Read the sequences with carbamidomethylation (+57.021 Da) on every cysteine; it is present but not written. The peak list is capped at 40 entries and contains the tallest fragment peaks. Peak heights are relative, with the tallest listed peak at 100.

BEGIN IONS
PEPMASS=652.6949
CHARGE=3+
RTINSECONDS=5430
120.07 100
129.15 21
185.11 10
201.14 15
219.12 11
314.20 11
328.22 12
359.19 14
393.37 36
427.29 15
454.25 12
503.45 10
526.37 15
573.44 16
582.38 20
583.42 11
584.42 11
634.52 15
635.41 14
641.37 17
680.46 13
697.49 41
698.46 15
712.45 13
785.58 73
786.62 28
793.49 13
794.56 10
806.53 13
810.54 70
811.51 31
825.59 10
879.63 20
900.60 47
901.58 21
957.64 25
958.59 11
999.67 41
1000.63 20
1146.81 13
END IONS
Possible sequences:
- DLKPENIFVDPDTLVLK [99%]
Chemical formula: C90H146N20O28; Calculated mass: 1955.0615 Da; Mass error: +0.7 ppm; Backbone bonds with an ion: 7 of 16; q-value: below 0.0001; Source protein: non-specific serine/threonine protein kinase (TGME49_229630, S8F350); Position in protein: 4759-4775; Observed mass: 1955.063 Da; Order not shown by the fragments: D1-P4, E5-N6, P11-D12, T13-K17
Fragment ions: {"imm(F)": 120.07, "y7": 785.58, "b7": 810.54, "y8": 900.60, "y9": 999.67, "b6": 697.49, "y7²⁺": 393.37, "b7 13C": 811.51, "y7 13C": 786.62, "b8": 957.64, "y8 13C": 901.58, "y1-H2O": 129.15, "y9 13C": 1000.63, "y5": 573.44, "b6 13C": 698.46, "a2": 201.14, "b6-NH3": 680.46, "b7-NH3": 793.49, "y10": 1146.81, "b4": 454.25, "b8 13C": 958.59}

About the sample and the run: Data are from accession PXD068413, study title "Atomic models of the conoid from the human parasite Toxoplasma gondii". The biological source of the sample is Toxoplasma gondii. The peptides come from proteins digested with trypsin. Tandem mass spectra were obtained on Orbitrap Eclipse. The fragment scans are low resolution (about ±0.5 m/z).